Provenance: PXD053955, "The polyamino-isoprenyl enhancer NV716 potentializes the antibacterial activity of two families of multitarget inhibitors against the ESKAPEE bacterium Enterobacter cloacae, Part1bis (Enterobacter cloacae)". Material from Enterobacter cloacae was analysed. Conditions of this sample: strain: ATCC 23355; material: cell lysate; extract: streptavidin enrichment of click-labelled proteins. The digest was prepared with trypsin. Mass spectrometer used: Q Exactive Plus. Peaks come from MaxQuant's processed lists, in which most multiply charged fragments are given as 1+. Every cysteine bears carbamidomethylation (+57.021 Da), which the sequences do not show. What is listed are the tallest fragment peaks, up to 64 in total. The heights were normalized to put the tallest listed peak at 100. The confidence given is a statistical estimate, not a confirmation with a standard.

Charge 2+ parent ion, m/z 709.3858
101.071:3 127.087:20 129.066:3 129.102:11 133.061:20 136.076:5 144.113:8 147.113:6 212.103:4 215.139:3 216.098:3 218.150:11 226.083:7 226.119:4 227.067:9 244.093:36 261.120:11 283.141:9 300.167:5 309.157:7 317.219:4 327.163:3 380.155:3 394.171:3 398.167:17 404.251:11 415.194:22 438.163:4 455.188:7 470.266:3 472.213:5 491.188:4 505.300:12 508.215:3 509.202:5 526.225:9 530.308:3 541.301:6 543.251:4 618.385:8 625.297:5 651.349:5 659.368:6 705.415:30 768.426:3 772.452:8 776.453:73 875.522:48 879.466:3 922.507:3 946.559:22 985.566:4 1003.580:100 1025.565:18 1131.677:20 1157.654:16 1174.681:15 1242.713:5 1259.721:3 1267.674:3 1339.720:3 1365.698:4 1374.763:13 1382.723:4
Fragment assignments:
| m/z | ion |
|---|---|
| 147.113 | y1+ +K |
| 218.150 | y2+ +A |
| 317.219 | y3+ +V |
| 404.251 | y4+ +S |
| 505.300 | y5+ +T |
| 618.385 | y6+ +L |
| 705.415 | y7+ +S |
| 776.453 | y8+ +A |
| 875.522 | y9+ +V |
| 946.559 | y10+ +A |
| 1003.580 | y11+ +G |
| 1174.681 | y12+ +K[Carbamyl] |
| 244.093 | b2+ +DQ |
| 415.194 | b3+ +K[Carbamyl] |
| 472.213 | b4+ +G |
| 543.251 | b5+ +A |
| 129.102 | y1-H2O+ |
| 985.566 | y11-H2O+ |
| 1157.654 | y12-NH3+ |
| 226.083 | b2-H2O+ |
| 227.067 | b2-NH3+ |
| 398.167 | b3-NH3+ |
| 455.188 | b4-NH3+ |
| 526.225 | b5-NH3+ |
| 625.297 | b6-NH3+ |
| 216.098 | a2+ |
| 129.066 | int. GA |
| 215.139 | int. LT |
| 300.167 | int. QK[Carbamyl] |
| 101.071 | imm Q |
Best hit: DQK[Carbamyl]GAVASLTSVAK (90%)
Mods: carbamylation on K3
Molecular formula: C59H104N18O22
Mass error: -0.1 ppm
Share of listed intensity explained: 69%
Cleavages seen: 12 of 13
Neutral mass: 1416.757 Da
Order taken from the database: D1-Q2